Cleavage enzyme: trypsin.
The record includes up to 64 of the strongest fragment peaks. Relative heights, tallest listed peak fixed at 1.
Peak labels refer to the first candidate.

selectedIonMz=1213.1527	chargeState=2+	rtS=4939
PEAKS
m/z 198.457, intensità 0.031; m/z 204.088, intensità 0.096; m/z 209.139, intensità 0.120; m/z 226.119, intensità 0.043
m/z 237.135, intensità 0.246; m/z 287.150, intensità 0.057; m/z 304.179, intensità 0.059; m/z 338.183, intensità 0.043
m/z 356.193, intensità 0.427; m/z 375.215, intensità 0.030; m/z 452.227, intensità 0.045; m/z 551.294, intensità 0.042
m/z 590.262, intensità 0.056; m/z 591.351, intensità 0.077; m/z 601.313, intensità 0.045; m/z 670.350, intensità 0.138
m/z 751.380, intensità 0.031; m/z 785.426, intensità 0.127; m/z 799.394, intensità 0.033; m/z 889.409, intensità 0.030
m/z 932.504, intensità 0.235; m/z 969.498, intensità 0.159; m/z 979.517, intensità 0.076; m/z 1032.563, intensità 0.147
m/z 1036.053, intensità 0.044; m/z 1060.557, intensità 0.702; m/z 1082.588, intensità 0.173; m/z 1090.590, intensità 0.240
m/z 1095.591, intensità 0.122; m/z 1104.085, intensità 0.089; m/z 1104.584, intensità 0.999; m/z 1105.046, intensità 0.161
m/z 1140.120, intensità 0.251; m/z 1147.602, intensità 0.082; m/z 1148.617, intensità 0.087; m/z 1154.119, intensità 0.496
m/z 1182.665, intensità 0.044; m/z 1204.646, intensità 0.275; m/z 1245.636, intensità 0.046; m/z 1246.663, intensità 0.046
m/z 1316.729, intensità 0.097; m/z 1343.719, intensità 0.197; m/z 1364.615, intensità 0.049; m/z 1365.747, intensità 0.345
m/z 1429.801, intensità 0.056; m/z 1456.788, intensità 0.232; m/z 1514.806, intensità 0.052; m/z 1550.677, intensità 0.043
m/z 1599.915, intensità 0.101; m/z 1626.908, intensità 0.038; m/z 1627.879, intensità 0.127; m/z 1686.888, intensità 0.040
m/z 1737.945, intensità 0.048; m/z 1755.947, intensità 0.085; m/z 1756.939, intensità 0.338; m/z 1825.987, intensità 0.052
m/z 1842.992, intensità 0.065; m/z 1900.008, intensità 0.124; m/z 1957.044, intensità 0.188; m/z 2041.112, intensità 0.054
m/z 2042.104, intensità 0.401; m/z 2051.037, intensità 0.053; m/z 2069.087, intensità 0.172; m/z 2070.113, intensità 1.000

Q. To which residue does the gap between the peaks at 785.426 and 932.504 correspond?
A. The distance between the peaks is 147.078, which fits the residue mass of phenylalanine (F), 147.068.

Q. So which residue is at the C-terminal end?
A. T, that is, threonine.

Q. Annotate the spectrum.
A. 356.193 [y3 +HVT], 670.350 [y7], 799.394 [y8 +E], 969.498 [y10 +GL], 1082.588 [y11 +L], 1365.747 [y14 +PSV], 304.179 [b2 +FR], 375.215 [b3 +A], 601.313 [b5 +PE], 785.426 [b7 +AL], 932.504 [b8 +F], 1060.557 [b9 +Q], 1343.719 [b12 +PSV], 1456.788 [b13 +L], 1626.908 [b15 +GL], 1755.947 [b16 +E], 1842.992 [b17 +S], 1900.008 [b18 +G], 1957.044 [b19 +G], 2070.113 [b20 +I], 1104.085 [b21²⁺ +H], 338.183 [y3-H2O], 287.150 [b2-NH3], 1737.945 [b16-H2O], 1095.591 [b21-NH3²⁺], 1032.563 [a9], 2042.104 [a20], 1204.646 [prec-NH3²⁺], 209.139 [int(HV-CO)], 226.119 [int(QP)], 237.135 [int(HV)]

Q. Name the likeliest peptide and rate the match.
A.
  FRAPEALFQPSVLGLESGGIHVT (confidence 99%)